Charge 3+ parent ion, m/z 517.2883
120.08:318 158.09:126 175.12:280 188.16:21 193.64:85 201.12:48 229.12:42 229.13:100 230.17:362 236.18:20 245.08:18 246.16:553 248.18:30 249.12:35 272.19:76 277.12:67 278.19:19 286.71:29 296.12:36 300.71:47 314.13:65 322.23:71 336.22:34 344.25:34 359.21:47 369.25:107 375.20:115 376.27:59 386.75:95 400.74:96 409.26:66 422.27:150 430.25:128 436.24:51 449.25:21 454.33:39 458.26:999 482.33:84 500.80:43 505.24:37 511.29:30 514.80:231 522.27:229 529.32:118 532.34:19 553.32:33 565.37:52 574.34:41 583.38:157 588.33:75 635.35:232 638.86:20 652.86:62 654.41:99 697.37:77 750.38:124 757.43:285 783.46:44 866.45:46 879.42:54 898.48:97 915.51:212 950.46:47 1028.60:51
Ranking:
1. (+229.16)-RLTAEDLFEAR (99%)
Mods: a TMT 6/10/11-plex tag on the N-terminus | Formula: C65[13C]4H113N18[15N]O21 | Explained intensity: 74% | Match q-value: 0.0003 | Source protein: Plectin (PLEC, Q15149) | Protein positions: 3783-3793 | Species: Homo sapiens | Precursor neutral mass: 1548.843 Da | Order not fixed by the main ion series: L2-T3
Marked peaks:
120.08 318 immonium F
158.09 126 y1-NH3
175.12 280 y1
188.16 21 ?
193.64 85 b1++
201.12 48 internal-DL-CO
229.12 42 internal-DL
229.13 100 y2-NH3
230.17 362 intact tag
236.18 20 ?
245.08 18 internal-ED
246.16 553 y2
248.18 30 ?
249.12 35 internal-FE-CO
272.19 76 ?
277.12 67 internal-FE
278.19 19 ?
286.71 29 ?
296.12 36 ?
300.71 47 b3++
314.13 65 ?
322.23 71 ?
336.22 34 b4++
344.25 34 ?
359.21 47 ?
369.25 107 ?
375.20 115 y3
376.27 59 ?
386.75 95 ?
400.74 96 b5++
409.26 66 ?
422.27 150 ?
430.25 128 ?
436.24 51 ?
449.25 21 b6-H2O++
454.33 39 ?
458.26 999 b6++
482.33 84 b2-NH3
500.80 43 ?
505.24 37 y4-NH3
511.29 30 precursor-H2O+++
514.80 231 b7++
522.27 229 y4
529.32 118 ?
532.34 19 ?
553.32 33 ?
565.37 52 ?
574.34 41 ?
583.38 157 b3-NH3
588.33 75 b8++
635.35 232 y5
638.86 20 ?
652.86 62 b9++
654.41 99 b4-NH3
697.37 77 ?
750.38 124 y6
757.43 285 ?
783.46 44 b5-NH3
866.45 46 ?
879.42 54 y7
898.48 97 b6-NH3
915.51 212 b6
950.46 47 y8
1028.60 51 b7

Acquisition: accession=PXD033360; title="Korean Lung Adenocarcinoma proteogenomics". Origin (species): Homo sapiens. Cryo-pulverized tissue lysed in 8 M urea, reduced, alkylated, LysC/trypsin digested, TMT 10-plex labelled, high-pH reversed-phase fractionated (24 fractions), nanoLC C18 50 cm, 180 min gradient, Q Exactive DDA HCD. Enzyme: trypsin. Which instrument and fragmentation? Q Exactive and HCD.